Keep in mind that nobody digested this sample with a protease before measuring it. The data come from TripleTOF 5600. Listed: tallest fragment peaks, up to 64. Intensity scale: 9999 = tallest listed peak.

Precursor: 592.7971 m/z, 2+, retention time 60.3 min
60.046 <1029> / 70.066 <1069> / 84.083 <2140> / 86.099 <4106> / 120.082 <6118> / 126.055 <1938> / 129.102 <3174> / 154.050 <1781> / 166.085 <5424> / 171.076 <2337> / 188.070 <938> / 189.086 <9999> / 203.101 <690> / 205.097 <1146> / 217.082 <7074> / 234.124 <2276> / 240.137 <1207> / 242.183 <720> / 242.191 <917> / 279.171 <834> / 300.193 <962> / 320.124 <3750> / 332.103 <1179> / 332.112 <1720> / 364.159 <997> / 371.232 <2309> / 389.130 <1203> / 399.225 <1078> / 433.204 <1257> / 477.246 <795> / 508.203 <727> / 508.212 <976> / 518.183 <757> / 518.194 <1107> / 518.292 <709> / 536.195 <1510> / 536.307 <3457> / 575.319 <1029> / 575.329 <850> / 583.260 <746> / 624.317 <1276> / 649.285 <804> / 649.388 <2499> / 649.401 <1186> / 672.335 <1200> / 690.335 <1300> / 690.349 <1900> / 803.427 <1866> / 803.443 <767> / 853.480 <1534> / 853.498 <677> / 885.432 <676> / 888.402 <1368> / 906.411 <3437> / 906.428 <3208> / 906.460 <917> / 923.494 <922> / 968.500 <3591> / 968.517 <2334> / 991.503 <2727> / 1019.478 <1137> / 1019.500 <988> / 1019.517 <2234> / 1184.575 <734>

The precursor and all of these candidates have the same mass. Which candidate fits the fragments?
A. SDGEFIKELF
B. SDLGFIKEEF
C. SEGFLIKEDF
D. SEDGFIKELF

Selected: D, SEDGFIKELF.

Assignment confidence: secure
Fragment ions:
mz,ion
189.086,a2
217.082,b2
120.082,imm(F)
166.085,y1
86.099,imm(L/I)
320.124,int DGF
536.307,y4
906.428,b8
991.503,a9
649.388,y5
968.517,y8
332.112,b3
853.480,y7
536.195,b5
888.402,b8-H2O
389.130,b4
205.097,int GF
1019.500,b9
279.171,y2
649.285,b6
518.183,b5-H2O
1184.575,prec
508.203,a5
518.292,y4-H2O